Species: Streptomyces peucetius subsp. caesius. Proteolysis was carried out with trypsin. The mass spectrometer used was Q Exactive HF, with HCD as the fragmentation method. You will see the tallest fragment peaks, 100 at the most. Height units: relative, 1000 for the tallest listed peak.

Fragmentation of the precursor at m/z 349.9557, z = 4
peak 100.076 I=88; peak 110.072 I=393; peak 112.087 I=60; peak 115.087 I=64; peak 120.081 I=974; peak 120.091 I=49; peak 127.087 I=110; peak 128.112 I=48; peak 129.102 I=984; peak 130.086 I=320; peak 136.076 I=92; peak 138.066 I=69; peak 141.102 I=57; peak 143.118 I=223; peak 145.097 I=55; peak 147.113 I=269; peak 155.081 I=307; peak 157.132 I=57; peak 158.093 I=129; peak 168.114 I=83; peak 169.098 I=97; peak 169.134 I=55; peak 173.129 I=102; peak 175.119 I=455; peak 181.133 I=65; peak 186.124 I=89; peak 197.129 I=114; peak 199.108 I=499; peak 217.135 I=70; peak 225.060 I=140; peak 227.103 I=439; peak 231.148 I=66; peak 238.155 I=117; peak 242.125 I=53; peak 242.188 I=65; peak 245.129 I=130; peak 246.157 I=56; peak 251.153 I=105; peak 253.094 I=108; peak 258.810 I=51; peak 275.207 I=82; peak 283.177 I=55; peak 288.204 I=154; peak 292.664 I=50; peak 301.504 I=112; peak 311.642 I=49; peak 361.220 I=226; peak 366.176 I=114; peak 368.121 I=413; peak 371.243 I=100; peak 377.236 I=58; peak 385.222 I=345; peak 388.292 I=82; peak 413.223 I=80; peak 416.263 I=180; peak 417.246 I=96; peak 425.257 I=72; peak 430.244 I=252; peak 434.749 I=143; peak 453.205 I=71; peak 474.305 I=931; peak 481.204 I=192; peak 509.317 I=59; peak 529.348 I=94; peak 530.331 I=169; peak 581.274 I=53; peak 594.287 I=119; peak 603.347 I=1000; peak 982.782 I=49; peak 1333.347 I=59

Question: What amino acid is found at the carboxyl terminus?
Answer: The residue is lysine (K).

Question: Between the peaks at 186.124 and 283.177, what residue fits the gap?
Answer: The gap comes to 97.053. The residue that fits is proline (P), residue mass 97.053.

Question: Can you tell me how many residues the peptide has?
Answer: It contains 12 residues.

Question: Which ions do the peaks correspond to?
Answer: y1-H2O (129.102), imm F (120.081), int(DDH) (368.121), imm H (110.072), y1-NH3 (130.086), y1 (147.113), b4 (430.244), int(DDHL) (481.204), y7(2+) (434.749), int(DHL) (366.176), b2-NH3 (169.098), b2 (186.124), b2-H2O (168.114), y3 (388.292), y2 (275.207), b4-NH3 (413.223), y6(2+) (377.236), b3 (283.177)

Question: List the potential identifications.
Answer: KGPFVDDHLIKK
Estimated confidence: 0.99
Not ruled out: none in contention

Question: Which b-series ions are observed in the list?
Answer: b2, b3 and b4.

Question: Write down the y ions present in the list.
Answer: y1, y2, y3, y6 and y7.